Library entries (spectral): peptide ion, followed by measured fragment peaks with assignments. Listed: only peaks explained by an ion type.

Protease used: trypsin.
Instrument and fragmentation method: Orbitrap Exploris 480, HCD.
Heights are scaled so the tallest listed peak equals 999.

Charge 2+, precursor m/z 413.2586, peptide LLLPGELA
102.055;129 <imm. E>
199.181;322 <a2>
203.140;270 <y2>
227.176;543 <b2>
268.166;55 <internal LPG>
284.125;999 <internal PGE>
300.156;71 <internal GEL>
340.260;113 <b3>
381.251;28 <internal LLPG>
397.209;568 <internal LPGE>
466.340;12 <a5>
468.247;31 <y5-H2O>
486.257;119 <y5>
494.335;70 <b5>
595.383;188 <a6>
605.368;34 <b6-H2O>
623.378;206 <b6>
Probability: 0.90